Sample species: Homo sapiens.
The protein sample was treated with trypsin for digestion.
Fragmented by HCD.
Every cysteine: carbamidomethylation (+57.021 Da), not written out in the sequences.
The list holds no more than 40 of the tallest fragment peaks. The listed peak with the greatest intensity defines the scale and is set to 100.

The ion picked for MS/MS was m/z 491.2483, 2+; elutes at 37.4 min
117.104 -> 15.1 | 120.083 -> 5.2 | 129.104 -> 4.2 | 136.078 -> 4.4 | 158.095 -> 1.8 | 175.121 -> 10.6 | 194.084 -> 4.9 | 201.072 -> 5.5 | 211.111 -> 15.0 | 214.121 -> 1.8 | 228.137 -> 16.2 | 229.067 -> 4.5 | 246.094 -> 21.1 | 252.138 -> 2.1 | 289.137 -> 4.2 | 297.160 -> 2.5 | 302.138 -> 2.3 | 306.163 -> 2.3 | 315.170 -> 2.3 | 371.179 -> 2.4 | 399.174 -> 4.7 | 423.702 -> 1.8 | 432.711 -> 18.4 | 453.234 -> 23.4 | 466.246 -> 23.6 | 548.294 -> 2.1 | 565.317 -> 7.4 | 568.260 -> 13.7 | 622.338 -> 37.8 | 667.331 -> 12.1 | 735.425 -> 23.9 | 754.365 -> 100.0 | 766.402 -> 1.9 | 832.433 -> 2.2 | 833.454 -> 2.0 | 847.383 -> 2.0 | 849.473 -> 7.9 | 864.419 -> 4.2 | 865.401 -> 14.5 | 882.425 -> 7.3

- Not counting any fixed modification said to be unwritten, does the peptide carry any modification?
  Nope.

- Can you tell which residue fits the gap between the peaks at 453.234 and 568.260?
  A difference of 115.026 is observed; it matches aspartate (D), residue mass 115.027.

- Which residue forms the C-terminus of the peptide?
  That is arginine (R).

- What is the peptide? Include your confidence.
  VQSVDFMR 0.99

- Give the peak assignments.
  120.083  imm. F
158.095  y1-NH3
175.121  y1
211.111  b2-NH3
228.137  b2
289.137  y2-NH3
297.160  b3-H2O
302.138  internal SVD
306.163  y2
315.170  b3
432.711  y7-H2O^2+
453.234  y3
568.260  y4
667.331  y5
754.365  y6
864.419  y7-H2O
865.401  y7-NH3
882.425  y7

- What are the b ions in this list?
  b2 and b3.

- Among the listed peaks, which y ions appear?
  y1, y2, y3, y4, y5, y6 and y7.

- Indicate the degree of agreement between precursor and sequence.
  We calculate m/z 491.2448, so the error is +7.2 ppm.

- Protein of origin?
  Kelch-like protein 14 (KLHL14, Q9P2G3), residues 278 to 285.